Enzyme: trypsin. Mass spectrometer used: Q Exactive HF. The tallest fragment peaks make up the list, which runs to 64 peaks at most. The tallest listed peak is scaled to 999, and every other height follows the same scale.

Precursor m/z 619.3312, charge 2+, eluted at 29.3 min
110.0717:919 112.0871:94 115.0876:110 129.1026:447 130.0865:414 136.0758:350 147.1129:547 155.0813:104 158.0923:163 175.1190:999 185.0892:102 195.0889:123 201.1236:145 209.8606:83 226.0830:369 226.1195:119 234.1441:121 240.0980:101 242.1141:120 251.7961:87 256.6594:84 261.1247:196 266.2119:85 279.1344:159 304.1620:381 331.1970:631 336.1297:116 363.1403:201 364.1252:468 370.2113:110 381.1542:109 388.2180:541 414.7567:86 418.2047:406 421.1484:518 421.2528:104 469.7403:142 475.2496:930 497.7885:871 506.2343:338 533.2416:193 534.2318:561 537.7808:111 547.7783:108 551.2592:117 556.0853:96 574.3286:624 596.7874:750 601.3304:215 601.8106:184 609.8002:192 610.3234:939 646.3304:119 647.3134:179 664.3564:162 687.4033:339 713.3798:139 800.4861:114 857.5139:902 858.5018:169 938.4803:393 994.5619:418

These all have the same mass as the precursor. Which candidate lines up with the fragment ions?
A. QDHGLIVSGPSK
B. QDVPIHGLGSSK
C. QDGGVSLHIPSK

Select A (QDHGLIVSGPSK). Totals of matched b and y ions: 13 for A, 4 for B and 5 for C.

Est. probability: 0.99
Marked peaks:
  110.0717 imm H
  129.1026 y1-H2O
  130.0865 y1-NH3
  147.1129 y1
  155.0813 int GP
  195.0889 int HG
  226.0830 b2-H2O
  234.1441 y2
  242.1141 int SGP
  331.1970 y3
  363.1403 b3-H2O
  364.1252 b3-NH3
  370.2113 y4-H2O
  381.1542 b3
  388.2180 y4
  421.1484 b4-NH3
  421.2528 int HGLI
  475.2496 y5
  497.7885 y10++
  533.2416 b5-H2O
  534.2318 b5-NH3
  551.2592 b5
  574.3286 y6
  610.3234 parent-H2O++
  646.3304 b6-H2O
  647.3134 b6-NH3
  687.4033 y7
  800.4861 y8
  857.5139 y9
  994.5619 y10